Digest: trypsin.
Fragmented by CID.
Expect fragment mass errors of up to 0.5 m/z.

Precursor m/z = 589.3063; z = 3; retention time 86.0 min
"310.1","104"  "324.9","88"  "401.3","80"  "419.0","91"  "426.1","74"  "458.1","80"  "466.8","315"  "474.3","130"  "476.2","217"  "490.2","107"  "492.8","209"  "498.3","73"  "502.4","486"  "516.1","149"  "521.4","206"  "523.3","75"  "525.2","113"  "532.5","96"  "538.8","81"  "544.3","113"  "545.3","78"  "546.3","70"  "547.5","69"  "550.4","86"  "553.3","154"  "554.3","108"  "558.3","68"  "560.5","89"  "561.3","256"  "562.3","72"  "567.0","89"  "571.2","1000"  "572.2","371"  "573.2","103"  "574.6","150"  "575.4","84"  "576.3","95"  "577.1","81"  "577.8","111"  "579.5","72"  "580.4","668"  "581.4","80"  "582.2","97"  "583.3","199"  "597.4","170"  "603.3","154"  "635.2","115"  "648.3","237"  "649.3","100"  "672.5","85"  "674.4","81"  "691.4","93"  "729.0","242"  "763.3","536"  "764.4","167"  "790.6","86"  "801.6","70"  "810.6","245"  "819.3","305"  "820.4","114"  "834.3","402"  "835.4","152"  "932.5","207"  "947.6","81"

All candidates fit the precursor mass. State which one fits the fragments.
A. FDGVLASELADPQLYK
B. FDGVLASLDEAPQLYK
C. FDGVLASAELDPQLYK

Candidate A, FDGVLASELADPQLYK. Matching b and y ions: 15 for A, 9 for B and 10 for C.

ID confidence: secure
Explained peaks:
y2	310.1
y5	648.3
y6	763.3
y7	834.3
y8	947.6
y8²⁺	474.3
y9²⁺	538.8
y10²⁺	582.2
y12²⁺	674.4
b6	603.3
b8	819.3
b9	932.5
b9²⁺	466.8
b10²⁺	502.4
b13²⁺	672.5
b14²⁺	729.0
precursor-H2O³⁺	583.3
y5+i	649.3
y6+i	764.4
b8+i	820.4
y7+i	835.4